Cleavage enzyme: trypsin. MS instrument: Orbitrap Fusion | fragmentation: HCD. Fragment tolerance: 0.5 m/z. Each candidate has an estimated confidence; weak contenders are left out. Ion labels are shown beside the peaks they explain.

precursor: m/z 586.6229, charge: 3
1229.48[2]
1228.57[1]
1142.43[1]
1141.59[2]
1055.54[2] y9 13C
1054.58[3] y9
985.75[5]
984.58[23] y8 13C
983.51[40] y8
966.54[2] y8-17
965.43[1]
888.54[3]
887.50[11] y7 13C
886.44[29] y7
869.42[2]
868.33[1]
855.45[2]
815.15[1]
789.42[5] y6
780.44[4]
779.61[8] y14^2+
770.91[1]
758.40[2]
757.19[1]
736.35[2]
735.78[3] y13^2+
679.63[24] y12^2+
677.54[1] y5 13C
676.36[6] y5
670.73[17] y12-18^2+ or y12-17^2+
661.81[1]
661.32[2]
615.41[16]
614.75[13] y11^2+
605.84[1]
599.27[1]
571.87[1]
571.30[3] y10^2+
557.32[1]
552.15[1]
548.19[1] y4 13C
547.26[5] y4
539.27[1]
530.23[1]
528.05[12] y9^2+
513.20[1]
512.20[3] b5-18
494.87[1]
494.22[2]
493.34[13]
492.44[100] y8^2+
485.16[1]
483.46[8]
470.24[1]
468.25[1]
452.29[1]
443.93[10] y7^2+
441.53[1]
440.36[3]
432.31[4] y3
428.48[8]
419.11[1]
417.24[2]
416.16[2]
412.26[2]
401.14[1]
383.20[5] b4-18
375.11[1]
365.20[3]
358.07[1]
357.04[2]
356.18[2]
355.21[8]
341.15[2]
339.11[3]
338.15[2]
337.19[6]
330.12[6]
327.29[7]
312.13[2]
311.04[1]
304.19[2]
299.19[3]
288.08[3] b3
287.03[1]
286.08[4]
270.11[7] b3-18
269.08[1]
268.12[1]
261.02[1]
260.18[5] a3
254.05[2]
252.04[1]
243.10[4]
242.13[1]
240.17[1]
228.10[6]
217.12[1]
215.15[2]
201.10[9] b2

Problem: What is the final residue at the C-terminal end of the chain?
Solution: Lysine (K)

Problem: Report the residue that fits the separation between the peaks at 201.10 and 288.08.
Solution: The spacing comes out at 86.98. That corresponds to serine (S), residue mass 87.03.

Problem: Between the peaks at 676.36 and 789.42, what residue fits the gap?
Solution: Subtraction gives 113.06, which matches the residue mass of leucine or isoleucine (L/I) (113.08).

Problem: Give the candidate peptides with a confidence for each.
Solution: EASLESSAPPLEDREK
ID confidence: 0.99
Close rivals: none

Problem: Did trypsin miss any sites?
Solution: n = 1; after R14.

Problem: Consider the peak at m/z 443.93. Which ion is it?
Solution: The m/z 443.93 peak is y7^2+, meaning the last 7 residues (PLEDREK), charge 2+.

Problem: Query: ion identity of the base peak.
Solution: For m/z 492.44, the assignment is y8^2+: the last 8 residues (PPLEDREK), charge 2+.

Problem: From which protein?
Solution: Mitochondrial fission 1 protein A (FIS1A, Q9M1J1), residues 77 to 92; the same sequence is also encoded elsewhere (other genes: 1).